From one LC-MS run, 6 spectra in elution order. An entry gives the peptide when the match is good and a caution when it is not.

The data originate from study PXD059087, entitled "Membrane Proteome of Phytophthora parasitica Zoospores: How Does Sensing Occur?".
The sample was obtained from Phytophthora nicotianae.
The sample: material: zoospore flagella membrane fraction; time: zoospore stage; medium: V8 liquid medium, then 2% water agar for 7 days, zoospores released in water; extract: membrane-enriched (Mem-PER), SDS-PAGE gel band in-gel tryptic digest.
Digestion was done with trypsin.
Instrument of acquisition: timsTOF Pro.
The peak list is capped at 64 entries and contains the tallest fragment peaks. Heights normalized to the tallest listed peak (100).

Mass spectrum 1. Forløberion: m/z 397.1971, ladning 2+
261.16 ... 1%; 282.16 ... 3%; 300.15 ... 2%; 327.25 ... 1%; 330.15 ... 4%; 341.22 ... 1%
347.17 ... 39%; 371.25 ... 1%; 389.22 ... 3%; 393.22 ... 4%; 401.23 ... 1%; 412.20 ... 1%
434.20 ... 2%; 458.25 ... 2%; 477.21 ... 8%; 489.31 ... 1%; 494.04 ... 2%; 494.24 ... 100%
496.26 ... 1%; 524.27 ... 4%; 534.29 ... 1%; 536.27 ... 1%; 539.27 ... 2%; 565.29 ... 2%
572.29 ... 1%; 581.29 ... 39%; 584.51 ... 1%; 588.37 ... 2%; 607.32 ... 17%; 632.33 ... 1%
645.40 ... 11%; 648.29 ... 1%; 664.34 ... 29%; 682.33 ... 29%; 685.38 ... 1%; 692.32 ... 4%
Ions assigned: 347.17 (y3) | 494.24 (y4) | 607.32 (y5) | 664.34 (y6) | 300.15 (b3) | 477.21 (y4-NH3)
Putative peptide: EGLFGDR
Est. probability: 98%

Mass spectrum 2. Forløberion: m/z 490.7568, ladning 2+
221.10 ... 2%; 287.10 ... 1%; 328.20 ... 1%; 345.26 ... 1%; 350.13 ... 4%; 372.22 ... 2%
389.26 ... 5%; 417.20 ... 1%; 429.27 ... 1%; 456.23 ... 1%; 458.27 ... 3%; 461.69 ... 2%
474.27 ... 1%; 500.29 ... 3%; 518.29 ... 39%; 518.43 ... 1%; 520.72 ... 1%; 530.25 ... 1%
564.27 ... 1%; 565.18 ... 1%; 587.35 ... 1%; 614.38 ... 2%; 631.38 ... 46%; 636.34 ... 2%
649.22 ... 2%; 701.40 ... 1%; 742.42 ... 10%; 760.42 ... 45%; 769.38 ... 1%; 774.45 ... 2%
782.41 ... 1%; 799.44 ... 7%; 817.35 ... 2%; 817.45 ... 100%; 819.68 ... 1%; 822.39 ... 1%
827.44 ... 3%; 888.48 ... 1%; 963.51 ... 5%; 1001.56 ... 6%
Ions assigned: 389.26 (y3) | 518.29 (y4) | 631.38 (y5) | 760.42 (y6) | 817.45 (y7) | 221.10 (b2) | 350.13 (b3) | 372.22 (y3-NH3) | 500.29 (y4-H2O) | 742.42 (y6-H2O) | 799.44 (y7-H2O)
Putative peptide: YGEIETLR
Est. probability: 98%

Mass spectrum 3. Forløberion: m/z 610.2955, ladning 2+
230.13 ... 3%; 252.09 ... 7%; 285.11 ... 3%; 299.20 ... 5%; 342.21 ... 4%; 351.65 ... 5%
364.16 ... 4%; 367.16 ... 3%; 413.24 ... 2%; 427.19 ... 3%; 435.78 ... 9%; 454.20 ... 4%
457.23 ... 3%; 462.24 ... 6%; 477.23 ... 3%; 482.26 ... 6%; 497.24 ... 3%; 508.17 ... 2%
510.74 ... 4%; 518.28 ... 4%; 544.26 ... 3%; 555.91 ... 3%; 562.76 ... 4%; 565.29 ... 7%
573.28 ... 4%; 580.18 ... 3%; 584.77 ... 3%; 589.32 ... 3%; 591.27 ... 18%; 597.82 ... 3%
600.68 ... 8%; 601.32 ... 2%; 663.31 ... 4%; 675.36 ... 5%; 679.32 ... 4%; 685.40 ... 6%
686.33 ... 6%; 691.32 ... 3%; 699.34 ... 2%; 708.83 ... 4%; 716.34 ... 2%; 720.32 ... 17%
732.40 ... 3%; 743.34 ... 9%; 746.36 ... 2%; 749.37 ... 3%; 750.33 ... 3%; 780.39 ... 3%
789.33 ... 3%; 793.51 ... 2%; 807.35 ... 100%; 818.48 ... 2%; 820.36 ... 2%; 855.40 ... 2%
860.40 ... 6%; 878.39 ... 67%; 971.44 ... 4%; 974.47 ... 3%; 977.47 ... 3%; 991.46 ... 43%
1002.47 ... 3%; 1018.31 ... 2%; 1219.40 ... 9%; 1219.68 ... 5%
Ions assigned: 462.24 (y4) | 591.27 (y5) | 720.32 (y6) | 807.35 (y7) | 878.39 (y8) | 991.46 (y9) | 413.24 (b4) | 351.65 (y6-H2O²⁺) | 789.33 (y7-H2O) | 544.26 (y10-NH3²⁺) | 482.26 (b5-H2O)
Putative peptide: DILASEEDTAR
Est. probability: 99%

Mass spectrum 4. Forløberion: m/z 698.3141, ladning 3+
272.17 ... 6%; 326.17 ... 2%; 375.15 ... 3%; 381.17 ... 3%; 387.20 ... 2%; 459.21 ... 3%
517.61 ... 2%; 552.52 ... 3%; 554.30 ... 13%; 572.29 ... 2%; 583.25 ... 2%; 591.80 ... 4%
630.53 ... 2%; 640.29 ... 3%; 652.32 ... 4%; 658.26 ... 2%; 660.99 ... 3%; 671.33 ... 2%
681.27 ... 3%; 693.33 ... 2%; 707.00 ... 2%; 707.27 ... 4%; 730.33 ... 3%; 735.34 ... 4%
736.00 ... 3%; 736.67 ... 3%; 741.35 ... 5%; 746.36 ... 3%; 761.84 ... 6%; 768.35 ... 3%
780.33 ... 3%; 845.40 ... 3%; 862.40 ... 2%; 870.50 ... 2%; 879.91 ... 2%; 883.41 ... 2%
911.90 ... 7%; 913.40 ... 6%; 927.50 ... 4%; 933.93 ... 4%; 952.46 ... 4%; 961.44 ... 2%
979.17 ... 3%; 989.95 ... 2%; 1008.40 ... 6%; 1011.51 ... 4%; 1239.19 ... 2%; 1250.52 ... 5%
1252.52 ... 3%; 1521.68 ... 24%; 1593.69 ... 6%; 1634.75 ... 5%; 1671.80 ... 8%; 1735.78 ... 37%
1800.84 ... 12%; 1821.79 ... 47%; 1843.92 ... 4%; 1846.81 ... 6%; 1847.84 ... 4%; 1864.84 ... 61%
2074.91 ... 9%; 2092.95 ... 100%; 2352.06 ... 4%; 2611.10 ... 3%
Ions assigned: 272.17 (y2) | 387.20 (y3) | 652.32 (y5) | 1521.68 (y12) | 1634.75 (y13) | 1735.78 (y14) | 1864.84 (y15) | 459.21 (b4) | 572.29 (b5) | 952.46 (b8) | 1821.79 (b15) | 1671.80 (y14-CH4SO) | 1800.84 (y15-CH4SO) | 1846.81 (y15-H2O) | 1847.84 (y15-NH3) | 2092.95 (parent) | 381.17 (internal-GWH)
Putative peptide: DIETIGWHVM[Oxidation]QDHQDPR
Est. probability: 85%

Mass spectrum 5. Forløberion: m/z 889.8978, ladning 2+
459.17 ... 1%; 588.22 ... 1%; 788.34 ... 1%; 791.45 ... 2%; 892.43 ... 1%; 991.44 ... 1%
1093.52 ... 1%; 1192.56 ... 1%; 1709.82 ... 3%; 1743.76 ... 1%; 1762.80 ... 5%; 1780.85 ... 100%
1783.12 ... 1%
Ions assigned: 991.44 (y8) | 459.17 (b4) | 588.22 (b5) | 788.34 (b7)
Putative peptide: DDDLEVTTAEEEAWR
Est. probability: 60%

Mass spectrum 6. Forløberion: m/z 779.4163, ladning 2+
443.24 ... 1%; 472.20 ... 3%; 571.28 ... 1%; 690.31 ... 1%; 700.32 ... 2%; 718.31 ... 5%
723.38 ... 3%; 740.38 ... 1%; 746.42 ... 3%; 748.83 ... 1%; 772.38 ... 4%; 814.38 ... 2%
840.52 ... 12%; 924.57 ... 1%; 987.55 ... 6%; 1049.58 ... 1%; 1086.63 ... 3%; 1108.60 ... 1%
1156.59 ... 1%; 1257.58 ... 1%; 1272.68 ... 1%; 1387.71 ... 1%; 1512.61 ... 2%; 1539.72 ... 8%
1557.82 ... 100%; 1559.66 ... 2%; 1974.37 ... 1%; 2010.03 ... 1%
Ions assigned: 840.52 (y8) | 987.55 (y9) | 1086.63 (y10) | 1272.68 (y12) | 1387.71 (y13) | 472.20 (b5) | 571.28 (b6) | 718.31 (b7) | 690.31 (a7) | 1557.82 (parent)
Putative peptide: IGDGEVM[Oxidation]PALELVAK
Est. probability: 90%